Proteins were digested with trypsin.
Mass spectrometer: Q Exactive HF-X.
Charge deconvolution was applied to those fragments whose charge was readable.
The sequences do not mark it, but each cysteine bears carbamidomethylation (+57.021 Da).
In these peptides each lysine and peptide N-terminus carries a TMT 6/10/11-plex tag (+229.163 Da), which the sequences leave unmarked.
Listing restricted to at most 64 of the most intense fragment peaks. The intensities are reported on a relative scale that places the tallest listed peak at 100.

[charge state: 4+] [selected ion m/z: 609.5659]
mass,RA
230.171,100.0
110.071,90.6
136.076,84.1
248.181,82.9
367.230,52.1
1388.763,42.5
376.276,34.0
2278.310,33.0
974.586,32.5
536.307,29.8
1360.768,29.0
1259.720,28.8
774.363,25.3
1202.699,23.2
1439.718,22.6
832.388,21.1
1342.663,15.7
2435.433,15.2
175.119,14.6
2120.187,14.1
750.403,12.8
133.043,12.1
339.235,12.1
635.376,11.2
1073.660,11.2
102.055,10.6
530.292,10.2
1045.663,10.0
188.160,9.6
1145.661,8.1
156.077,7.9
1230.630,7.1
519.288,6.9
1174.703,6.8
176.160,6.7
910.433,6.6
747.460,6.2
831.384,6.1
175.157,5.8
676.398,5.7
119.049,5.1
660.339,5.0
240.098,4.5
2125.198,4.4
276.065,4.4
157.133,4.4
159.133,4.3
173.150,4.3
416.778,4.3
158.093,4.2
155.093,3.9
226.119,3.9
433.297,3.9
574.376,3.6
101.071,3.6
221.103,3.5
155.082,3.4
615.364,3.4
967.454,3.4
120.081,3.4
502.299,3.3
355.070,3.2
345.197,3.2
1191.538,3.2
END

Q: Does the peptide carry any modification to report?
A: No reportable modification.

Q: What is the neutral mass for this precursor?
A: It comes to 2434.234 Da, via (m/z − 1.00728) × 4.

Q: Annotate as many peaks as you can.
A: 376.276 = y1 +K; 536.307 = y2 +C; 635.376 = y3 +V; 750.403 = y4 +D; 910.433 = y5 +C; 747.460 = b2 +CK; 974.586 = b4 +LN; 1073.660 = b5 +V; 1202.699 = b6 +E; 1259.720 = b7 +G; 1388.763 = b8 +E; 1045.663 = a5; 1174.703 = a6; 1360.768 = a8; 102.055 = E immonium; 110.071 = H immonium; 133.043 = C(cam) immonium; 230.171 = tag ion

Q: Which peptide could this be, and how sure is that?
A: CKLNVEGEHCDVCK
Probability correct: 99%
Also possible: none close

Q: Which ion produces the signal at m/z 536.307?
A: Assignment for m/z 536.307: y2, i.e. the last 2 residues (CK), charge 1+.

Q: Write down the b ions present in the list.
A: b2, b4, b5, b6, b7 and b8.